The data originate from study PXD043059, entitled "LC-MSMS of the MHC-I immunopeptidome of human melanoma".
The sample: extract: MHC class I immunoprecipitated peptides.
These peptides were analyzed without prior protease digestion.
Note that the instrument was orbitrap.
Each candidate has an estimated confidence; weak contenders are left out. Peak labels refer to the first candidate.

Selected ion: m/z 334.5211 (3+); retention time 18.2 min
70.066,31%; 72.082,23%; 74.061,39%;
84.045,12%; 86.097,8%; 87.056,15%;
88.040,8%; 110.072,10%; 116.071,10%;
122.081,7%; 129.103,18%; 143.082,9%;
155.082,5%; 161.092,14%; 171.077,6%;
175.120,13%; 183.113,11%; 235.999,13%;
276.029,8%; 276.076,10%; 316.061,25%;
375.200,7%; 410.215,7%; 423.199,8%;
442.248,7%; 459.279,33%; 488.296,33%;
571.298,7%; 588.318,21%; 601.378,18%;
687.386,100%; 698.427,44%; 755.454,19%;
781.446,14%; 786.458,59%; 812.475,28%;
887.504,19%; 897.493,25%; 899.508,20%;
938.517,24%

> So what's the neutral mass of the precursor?
Mass (neutral) 1000.541 Da, computed as (m/z − 1.00728) × 3.

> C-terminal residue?
Arginine, symbol R.

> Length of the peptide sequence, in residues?
9 amino acid residues.

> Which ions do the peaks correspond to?
175.12 = y1 +R; 459.28 = y4 +ARG; 588.32 = y5 +E; 687.39 = y6 +V; 786.46 = y7 +V; 887.50 = y8 +T; 442.25 = y4-NH3; 571.30 = y5-NH3; 87.06 = a1; 72.08 = Imm-V; 74.06 = Imm-T; 84.05 = Imm-E-H2O

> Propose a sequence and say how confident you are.
NTVVEARGR
Certainty: almost certain
Could also be: nothing close
Likely co-fragmented peptide: TSGGPLGQKR (3+, m/z 334.19): 488.30 = y4; 601.38 = y5; 698.43 = y6; 755.45 = y7; 812.48 = y8; 899.51 = y9